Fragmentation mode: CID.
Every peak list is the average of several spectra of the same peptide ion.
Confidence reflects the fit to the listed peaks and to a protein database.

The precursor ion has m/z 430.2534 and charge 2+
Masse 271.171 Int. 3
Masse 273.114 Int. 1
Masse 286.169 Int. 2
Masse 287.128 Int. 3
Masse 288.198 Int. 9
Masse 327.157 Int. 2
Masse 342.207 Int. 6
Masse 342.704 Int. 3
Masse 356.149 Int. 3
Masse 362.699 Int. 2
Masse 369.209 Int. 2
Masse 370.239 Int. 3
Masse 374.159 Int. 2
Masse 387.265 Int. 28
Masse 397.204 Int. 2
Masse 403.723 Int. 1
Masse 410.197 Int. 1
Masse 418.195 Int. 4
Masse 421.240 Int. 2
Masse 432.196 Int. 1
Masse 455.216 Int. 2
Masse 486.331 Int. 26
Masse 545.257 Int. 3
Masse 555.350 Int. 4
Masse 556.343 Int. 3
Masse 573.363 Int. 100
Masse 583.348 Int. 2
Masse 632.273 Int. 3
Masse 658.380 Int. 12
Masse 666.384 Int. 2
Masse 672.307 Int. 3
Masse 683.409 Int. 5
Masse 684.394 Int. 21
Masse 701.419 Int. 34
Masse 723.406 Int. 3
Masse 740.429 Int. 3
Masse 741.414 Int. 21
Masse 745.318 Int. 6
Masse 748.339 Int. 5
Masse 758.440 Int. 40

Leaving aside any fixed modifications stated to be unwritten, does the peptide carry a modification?
No, there is none to report.

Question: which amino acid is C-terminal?
Arginine (R).

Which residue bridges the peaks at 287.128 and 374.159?
Taking the difference yields 87.031, in agreement with serine (S), residue mass 87.032.

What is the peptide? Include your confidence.
TGQSVVLR 0.99

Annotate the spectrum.
271.171: y2-NH3
273.114: int(GQS)
286.169: int(SVV)
287.128: b3
288.198: y2
342.207: y6-H2O²⁺
342.704: y6-H2O²⁺ iso1
356.149: b4-H2O
370.239: y3-NH3
374.159: b4
387.265: y3
421.240: precursor-H2O²⁺
455.216: b5-H2O
486.331: y4
555.350: y5-H2O
573.363: y5
683.409: y6-H2O
684.394: y6-NH3
701.419: y6
740.429: y7-H2O
741.414: y7-NH3
758.440: y7

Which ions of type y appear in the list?
y2, y3, y4, y5, y6 and y7.

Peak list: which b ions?
b3 and b4.